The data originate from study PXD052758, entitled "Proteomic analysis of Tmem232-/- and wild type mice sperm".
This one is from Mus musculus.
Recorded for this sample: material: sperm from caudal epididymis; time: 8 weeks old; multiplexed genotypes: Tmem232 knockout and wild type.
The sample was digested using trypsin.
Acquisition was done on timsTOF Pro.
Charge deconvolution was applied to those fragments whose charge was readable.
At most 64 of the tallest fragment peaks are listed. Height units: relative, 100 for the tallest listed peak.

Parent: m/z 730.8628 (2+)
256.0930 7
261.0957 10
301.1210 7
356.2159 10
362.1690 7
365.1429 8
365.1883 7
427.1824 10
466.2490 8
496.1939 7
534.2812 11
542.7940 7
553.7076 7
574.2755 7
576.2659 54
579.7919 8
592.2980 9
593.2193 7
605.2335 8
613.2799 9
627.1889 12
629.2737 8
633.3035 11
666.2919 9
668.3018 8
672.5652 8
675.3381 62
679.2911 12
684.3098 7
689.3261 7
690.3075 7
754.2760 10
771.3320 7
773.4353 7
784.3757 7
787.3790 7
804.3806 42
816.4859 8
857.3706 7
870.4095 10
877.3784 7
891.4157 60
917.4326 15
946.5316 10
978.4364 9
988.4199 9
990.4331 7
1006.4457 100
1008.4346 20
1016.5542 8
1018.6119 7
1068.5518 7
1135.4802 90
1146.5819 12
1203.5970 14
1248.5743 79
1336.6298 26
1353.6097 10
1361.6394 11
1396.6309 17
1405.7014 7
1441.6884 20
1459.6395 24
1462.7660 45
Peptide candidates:
  VILEDSEVSNEAR (high, 99%)
Precursor mass error: -3.0 ppm | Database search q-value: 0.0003 | Taxon: Mus musculus | Neutral mass: 1459.711 Da | Stretches of unproven order: S9-R13
Fragment matches:
* 356.2159 = int(ILE)
* 576.2659 = y_5
* 675.3381 = y_6
* 804.3806 = y_7
* 891.4157 = y_8
* 988.4199 = y_9-H2O
* 1006.4457 = y_9
* 1135.4802 = y_10
* 1248.5743 = y_11
* 1361.6394 = y_12